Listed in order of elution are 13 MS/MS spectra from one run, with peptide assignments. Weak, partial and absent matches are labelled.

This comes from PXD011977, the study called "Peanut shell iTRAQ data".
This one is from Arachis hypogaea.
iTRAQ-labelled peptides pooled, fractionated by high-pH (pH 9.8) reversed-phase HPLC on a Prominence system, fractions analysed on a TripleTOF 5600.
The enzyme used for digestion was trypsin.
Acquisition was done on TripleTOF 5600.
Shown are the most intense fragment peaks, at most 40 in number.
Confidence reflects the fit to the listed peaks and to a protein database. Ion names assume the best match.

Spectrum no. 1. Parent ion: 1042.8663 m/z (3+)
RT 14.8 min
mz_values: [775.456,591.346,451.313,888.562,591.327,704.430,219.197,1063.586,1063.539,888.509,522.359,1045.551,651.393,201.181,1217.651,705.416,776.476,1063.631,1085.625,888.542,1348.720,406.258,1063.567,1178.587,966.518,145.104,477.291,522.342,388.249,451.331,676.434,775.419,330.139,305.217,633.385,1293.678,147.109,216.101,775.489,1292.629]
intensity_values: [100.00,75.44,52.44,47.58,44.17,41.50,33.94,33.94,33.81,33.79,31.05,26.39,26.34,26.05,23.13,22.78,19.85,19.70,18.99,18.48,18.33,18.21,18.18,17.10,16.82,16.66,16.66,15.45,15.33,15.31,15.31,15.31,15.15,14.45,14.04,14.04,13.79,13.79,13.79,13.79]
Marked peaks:
mz,ion
330.139,int. SQN
406.258,b1
451.313,y1
477.291,b2
522.359,y2
591.346,b3
633.385,y3-H2O
651.393,y3
704.430,b4
775.456,b5
888.542,b6
966.518,y6
1045.551,y7-H2O
1063.567,y7
1085.625,b8-H2O
1178.587,y8
1217.651,b9
1292.629,y9
1348.720,b10
Match: [+304.2054]-TANIALSQNMGGEDQNDPSNNEAK[+304.2054] (confidence 99%)

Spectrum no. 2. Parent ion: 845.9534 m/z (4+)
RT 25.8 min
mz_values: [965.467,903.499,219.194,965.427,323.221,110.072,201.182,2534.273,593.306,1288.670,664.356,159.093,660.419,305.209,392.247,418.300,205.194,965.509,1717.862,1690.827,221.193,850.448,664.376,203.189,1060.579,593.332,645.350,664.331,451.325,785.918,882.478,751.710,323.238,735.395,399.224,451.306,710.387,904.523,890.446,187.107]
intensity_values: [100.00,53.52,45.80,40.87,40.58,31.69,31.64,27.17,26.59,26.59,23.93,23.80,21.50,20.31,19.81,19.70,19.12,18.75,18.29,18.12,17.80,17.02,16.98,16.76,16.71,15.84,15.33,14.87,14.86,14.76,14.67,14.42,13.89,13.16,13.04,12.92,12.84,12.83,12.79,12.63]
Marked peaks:
mz,ion
305.209,intact tag
418.300,b1
451.325,y1
660.419,b3
710.387,y6²⁺
882.478,y10²⁺
903.499,b5
Match: [+304.2054]-ILEDQIAESGEQSASVK[+304.2054]DEYEK[+304.2054] (confidence 90%)

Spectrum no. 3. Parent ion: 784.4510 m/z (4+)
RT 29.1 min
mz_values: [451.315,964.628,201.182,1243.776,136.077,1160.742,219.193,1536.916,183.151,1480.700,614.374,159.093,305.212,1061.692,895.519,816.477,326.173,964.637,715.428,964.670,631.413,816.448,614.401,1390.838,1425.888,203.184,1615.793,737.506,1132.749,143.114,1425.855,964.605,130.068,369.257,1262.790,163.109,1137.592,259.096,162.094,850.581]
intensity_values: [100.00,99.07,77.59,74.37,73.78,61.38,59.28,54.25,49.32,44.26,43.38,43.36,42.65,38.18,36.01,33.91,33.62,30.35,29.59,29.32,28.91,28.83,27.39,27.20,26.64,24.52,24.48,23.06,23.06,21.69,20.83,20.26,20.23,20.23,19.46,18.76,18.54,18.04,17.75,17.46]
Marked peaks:
mz,ion
136.077,immonium Y
305.212,intact tag
369.257,b1²⁺
451.315,y1
614.374,y2
631.413,b6²⁺
715.428,y3
737.506,b1
816.477,y4
850.581,b2
964.637,b3
1061.692,b4
1160.742,b5
1243.776,b6-H2O
1390.838,b7-H2O
1536.916,b8
Match: [+304.2054]-K[+304.2054]INPVTFQLEPIDNTTTYK[+304.2054] (confidence 99%)

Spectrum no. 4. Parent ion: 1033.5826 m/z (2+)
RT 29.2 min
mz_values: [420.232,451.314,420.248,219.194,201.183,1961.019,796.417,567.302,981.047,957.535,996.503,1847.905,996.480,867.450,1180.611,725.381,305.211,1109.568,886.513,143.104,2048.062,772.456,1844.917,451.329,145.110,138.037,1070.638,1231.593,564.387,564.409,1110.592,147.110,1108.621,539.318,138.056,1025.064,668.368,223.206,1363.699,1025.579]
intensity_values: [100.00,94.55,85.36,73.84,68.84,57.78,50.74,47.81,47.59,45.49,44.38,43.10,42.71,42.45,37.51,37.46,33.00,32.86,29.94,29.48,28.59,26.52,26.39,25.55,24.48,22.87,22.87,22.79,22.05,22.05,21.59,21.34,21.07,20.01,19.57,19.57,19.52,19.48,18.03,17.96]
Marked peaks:
mz,ion
305.211,intact tag
539.318,b2
772.456,y6
886.513,y7
957.535,y8
996.503,b6
1025.064,p-NH3²⁺
1070.638,y9
1180.611,b8
Match: [+304.2054]-AYTPVC[+57.0215]IANHIHLPR (confidence 90%)

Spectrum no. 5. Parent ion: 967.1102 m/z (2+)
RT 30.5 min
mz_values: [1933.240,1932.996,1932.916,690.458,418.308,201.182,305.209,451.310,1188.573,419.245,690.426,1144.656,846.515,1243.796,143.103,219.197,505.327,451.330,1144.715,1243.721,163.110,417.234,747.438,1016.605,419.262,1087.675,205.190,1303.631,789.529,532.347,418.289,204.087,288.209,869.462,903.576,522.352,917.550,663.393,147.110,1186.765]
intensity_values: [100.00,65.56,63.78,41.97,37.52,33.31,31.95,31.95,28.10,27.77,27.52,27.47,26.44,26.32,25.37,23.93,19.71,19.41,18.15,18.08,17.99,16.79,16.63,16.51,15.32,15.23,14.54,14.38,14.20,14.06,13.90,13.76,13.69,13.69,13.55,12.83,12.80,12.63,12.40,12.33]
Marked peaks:
mz,ion
305.209,intact tag
418.289,b1
451.310,y1
505.327,b2
522.352,y2
690.458,y4
846.515,b5
1087.675,y8
1186.765,y9
Match: [+304.2054]-ISIEVGIQVPAAK[+304.2054] (confidence 99%)

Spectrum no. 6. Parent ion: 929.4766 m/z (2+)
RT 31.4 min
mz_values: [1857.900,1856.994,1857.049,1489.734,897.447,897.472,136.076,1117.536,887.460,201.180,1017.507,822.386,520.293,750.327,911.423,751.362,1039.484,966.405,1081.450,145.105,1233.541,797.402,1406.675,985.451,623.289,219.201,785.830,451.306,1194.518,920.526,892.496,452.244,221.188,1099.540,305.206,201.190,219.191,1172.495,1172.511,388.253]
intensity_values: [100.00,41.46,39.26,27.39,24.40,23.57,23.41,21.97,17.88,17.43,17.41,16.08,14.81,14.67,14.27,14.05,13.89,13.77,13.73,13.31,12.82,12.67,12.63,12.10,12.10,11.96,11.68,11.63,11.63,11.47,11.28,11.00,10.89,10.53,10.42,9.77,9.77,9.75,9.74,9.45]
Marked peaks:
mz,ion
452.244,b1
750.327,y6
892.496,b5
966.405,y8
1081.450,y9
1194.518,y10
1406.675,y12
1857.900,p
Match: [+304.2054]-M[+15.9949]LVLDESDEMLSR (confidence 90%)

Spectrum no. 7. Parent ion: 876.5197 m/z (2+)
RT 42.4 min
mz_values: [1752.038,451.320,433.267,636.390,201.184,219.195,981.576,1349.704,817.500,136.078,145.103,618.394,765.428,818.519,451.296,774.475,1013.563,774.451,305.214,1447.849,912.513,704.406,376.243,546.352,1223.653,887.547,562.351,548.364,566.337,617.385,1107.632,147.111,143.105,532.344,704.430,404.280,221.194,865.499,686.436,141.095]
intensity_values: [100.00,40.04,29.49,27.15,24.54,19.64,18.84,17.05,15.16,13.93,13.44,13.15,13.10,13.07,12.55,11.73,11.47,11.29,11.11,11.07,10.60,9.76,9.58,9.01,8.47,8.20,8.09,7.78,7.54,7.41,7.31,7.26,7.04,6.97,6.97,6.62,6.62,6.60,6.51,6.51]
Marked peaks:
mz,ion
305.214,intact tag
433.267,b1
451.320,y1
532.344,b2
566.337,y2
774.475,b4
865.499,y4
887.547,b5
1107.632,y6
1752.038,p
Match: [+304.2054]-QVLEIWLDK[+304.2054] (confidence 95%)

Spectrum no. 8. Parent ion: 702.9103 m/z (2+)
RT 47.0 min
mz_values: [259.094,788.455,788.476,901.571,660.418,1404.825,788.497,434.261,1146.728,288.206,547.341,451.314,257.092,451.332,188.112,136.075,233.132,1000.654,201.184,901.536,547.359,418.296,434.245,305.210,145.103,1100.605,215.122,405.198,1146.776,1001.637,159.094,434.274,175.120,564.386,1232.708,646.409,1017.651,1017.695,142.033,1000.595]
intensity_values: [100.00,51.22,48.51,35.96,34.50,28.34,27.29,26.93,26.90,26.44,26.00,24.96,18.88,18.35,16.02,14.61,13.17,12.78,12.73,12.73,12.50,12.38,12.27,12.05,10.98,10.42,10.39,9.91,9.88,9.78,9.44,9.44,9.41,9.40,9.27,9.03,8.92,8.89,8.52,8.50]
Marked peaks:
mz,ion
175.120,y1
288.206,y2
305.210,intact tag
418.296,b1
646.409,b3
Match: [+304.2054]-IIDIVSGDLR (confidence 55%) or anything else (confidence 45%)

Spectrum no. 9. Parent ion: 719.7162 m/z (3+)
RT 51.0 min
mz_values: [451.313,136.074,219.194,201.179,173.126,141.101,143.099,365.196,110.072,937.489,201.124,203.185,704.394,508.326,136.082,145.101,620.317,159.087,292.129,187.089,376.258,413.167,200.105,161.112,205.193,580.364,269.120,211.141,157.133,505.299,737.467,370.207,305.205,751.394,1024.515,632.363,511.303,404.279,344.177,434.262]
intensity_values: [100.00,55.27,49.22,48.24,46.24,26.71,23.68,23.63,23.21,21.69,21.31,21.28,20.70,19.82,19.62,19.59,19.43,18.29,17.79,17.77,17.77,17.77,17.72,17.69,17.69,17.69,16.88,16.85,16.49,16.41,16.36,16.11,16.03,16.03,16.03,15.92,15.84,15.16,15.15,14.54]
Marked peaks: no assignments
Match: no confident match

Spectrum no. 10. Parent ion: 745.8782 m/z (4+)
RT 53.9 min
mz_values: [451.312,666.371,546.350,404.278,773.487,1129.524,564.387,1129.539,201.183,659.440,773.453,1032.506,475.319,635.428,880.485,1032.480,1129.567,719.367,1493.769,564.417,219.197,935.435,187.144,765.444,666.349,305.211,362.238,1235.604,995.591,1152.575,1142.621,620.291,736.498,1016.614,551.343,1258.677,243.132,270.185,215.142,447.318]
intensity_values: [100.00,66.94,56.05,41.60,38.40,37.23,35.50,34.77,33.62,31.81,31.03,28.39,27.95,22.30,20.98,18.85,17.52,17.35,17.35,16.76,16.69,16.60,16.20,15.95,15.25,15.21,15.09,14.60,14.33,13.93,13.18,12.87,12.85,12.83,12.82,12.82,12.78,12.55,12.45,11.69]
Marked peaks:
mz,ion
305.211,intact tag
404.278,b1
551.343,b2
620.291,y4
666.371,b3
719.367,y5
765.444,b4
880.485,b5
935.435,y7
1032.506,y8
1129.539,y9
1152.575,b8
1235.604,b9-H2O
Match: [+304.2054]-VFDVDSNATIATLEAPPSEVWQMR (confidence 90%)

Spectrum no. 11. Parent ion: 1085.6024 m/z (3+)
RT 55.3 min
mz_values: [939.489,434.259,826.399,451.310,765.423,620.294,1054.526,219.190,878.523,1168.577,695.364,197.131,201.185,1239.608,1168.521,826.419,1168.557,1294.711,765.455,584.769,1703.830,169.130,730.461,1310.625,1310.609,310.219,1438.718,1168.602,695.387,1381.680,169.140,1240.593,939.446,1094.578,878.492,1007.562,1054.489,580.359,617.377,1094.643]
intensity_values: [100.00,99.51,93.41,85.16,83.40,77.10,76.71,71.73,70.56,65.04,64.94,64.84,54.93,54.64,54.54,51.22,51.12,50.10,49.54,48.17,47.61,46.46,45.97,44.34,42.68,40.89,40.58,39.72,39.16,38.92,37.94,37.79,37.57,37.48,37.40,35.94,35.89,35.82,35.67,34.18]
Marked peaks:
mz,ion
434.259,b1
451.310,y1
580.359,y2
695.364,b3
765.455,y4
826.399,b4
878.523,y5
939.489,b5
1007.562,y6
1054.526,b6
1094.578,y7
1168.557,b8
1239.608,b9
1294.711,y9
1310.625,b10
1381.680,b11
1438.718,b12
Match: [+304.2054]-EFNMIDGGAAAGNPVLVSLSELGQEK[+304.2054] (confidence 99%)

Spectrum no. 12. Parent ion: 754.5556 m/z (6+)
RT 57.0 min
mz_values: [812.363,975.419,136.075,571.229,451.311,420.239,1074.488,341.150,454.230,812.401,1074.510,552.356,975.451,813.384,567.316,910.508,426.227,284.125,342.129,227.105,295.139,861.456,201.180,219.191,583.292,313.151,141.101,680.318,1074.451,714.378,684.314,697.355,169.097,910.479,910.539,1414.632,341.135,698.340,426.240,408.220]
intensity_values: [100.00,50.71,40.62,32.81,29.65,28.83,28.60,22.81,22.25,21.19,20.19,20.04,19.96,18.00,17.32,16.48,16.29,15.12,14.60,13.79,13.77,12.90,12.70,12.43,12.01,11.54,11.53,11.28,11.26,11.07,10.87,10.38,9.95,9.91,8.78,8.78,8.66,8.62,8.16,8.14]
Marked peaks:
mz,ion
136.075,immonium Y
141.101,int. PA-CO
169.097,int. PA
295.139,int. FF
342.129,int. PED
420.239,b1
451.311,y1
552.356,y2
571.229,int. PEDTQ
583.292,b2
680.318,b3-NH3
684.314,int. PEDTQI
697.355,b3
812.363,b4
910.508,y6
975.451,b5
1074.510,b6
1414.632,b10
Match: [+304.2054]-DYNDYVPADGIIFFIAPEDTQIPAGSIGGGTLGVSDTK[+304.2054] (confidence 90%)

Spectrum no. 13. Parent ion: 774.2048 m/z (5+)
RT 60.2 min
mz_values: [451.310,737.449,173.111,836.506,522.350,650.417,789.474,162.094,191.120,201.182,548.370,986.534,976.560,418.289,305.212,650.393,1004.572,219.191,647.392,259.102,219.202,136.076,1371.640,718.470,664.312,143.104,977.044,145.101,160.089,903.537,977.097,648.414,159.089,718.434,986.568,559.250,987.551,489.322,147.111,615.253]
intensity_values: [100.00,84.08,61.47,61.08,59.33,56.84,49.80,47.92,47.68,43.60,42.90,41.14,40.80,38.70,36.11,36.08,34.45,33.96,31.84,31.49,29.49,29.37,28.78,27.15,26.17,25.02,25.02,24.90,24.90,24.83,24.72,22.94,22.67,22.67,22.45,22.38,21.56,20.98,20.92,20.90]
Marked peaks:
mz,ion
136.076,immonium Y
305.212,intact tag
418.289,b1
451.310,y1
489.322,b2
522.350,y2
548.370,a3
647.392,b4
650.417,y4
718.434,b5
737.449,y5
789.474,b6
836.506,y6
903.537,b7
976.560,a8
986.568,b8-H2O
987.551,b8-NH3
1004.572,b8
Match: [+304.2054]-LASAAANTVTDAAEAVGHAGYEVGADASGVVSGAAK[+304.2054] (confidence 90%)